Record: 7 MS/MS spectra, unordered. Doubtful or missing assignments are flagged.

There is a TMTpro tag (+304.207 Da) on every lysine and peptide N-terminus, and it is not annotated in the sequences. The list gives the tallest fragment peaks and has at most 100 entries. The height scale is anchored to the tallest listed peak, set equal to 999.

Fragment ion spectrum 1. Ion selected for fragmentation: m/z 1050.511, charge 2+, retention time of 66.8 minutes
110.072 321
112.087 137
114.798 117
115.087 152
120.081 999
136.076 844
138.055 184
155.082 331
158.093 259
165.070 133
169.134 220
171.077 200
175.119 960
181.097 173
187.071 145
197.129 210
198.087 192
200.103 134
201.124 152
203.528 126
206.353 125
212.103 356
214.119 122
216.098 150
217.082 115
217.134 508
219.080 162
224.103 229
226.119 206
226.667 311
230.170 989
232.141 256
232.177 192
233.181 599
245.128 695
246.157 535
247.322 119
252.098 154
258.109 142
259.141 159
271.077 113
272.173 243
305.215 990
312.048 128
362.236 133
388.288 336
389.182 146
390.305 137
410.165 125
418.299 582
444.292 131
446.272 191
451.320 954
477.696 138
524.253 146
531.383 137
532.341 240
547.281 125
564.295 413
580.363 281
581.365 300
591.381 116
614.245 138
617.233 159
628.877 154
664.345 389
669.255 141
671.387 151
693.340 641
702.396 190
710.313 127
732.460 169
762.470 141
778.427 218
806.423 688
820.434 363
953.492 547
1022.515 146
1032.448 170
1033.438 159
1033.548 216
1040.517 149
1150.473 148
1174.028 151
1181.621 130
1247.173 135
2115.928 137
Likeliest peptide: unknown
Measured neutral mass: 2099.007 Da

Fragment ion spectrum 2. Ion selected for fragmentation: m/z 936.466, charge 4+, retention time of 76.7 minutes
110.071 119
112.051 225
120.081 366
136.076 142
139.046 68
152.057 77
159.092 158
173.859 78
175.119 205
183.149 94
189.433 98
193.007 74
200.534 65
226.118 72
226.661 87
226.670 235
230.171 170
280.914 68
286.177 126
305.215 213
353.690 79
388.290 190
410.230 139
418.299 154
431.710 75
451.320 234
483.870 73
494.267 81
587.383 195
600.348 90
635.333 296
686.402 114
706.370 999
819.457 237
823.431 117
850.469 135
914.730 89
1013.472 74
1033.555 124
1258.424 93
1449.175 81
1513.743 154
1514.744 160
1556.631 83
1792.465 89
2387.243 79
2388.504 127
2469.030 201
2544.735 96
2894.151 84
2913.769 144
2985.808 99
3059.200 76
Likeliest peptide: no reliable match
Measured neutral mass: 3741.835 Da

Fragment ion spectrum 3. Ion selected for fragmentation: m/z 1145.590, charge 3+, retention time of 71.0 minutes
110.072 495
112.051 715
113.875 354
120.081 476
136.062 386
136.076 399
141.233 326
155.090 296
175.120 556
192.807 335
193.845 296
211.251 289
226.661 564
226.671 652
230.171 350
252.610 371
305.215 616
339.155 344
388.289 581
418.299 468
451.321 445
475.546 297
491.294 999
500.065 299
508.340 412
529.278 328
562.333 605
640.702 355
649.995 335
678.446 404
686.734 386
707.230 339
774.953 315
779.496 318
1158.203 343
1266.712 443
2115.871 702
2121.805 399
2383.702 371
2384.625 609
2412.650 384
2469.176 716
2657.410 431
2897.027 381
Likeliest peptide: WAPEFM[Oxidation]IDTLENPAAHTFTYTGLGK (confidence 90%)
Monoisotopic mass: 3433.7514 Da; Organism: Homo sapiens; Measured neutral mass: 3433.748 Da
Fragment annotation: 491.294: b1+, 305.215: tag ion, 562.333: b2+, 110.072: imm H, 120.081: imm F, 451.321: y1+, 508.340: y2+, 678.446: y4+, 136.076: imm Y, 779.496: y5+

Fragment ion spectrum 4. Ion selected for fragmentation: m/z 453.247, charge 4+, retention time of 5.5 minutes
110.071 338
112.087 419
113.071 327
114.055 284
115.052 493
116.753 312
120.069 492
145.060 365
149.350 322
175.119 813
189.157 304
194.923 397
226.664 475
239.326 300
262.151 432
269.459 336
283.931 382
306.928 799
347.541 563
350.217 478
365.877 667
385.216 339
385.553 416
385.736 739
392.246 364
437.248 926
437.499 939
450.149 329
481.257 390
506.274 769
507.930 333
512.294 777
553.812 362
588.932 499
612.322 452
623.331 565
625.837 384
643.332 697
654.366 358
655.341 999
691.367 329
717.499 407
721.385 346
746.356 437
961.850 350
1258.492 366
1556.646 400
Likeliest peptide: not identified
Measured neutral mass: 1808.959 Da

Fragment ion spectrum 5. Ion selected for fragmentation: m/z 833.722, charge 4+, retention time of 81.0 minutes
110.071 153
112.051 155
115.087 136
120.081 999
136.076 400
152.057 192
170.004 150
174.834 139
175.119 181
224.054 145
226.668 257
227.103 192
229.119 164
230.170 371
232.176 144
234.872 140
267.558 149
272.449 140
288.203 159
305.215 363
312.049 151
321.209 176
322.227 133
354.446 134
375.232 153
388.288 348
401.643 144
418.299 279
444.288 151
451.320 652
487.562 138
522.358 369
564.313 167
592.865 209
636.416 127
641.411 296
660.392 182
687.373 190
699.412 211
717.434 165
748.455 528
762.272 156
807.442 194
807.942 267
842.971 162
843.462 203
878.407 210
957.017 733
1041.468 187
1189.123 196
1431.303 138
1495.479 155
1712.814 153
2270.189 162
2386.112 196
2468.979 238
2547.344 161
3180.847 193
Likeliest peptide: NFSGKDDIQALDIFLANLPEAK (confidence 90%)
Monoisotopic mass: 3330.8645 Da; Organism: Homo sapiens; Measured neutral mass: 3330.859 Da
Fragment annotation: 120.081: imm F, 957.017: b12++, 451.320: y1+, 748.455: y4+, 522.358: y2+, 305.215: tag ion, 807.942: b9++ M+1, 807.442: b9++, 842.971: b10++

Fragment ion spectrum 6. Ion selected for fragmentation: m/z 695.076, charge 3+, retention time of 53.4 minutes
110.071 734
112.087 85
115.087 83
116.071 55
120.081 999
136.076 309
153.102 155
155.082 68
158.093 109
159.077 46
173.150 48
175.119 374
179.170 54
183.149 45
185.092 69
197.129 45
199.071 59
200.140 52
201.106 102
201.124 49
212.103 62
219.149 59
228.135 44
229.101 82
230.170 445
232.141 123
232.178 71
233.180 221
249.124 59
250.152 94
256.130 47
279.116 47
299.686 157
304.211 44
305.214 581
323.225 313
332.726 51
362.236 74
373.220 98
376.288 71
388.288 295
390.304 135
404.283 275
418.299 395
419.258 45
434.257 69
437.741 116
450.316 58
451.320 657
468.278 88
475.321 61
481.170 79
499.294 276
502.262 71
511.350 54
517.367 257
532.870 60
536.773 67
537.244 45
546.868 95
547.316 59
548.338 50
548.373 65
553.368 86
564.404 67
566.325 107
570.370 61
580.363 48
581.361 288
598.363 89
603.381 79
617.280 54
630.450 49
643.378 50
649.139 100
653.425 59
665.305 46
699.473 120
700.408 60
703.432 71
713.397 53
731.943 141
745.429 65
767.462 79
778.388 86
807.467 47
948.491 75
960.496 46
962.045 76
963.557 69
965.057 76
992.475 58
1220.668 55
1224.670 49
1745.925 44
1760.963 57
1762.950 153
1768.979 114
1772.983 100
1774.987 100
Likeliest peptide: LGLDKAVLQSMSGR (confidence 90%)
Monoisotopic mass: 2082.2116 Da; Measured neutral mass: 2082.206 Da
Fragment annotation: 305.214: tag ion, 418.299: b1+, 175.119: y1+, 390.304: a1+, 232.141: y2+, 158.093: y1-NH3+, 778.388: y7+, 112.087: imm R-NH3, 948.491: y9+, 703.432: b4+, 475.321: b2+, 653.425: b7++, 665.305: y6+, 537.244: y5+

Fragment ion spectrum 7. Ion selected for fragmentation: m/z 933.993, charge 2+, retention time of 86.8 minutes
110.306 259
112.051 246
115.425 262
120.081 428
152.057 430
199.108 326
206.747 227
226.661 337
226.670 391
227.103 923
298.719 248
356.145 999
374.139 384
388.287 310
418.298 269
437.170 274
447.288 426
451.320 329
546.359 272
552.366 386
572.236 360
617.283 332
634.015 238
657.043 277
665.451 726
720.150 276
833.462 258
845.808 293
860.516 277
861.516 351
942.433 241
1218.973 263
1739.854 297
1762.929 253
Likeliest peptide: no confident match
Measured neutral mass: 1865.971 Da

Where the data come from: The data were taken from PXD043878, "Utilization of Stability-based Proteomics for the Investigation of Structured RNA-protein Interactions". Sample source (organism): Homo sapiens. Conditions of this sample: strain: LNCaP; material: nuclear lysate. The proteins underwent trypsin digestion. The spectra come from Orbitrap Exploris 480, and fragmentation was by HCD.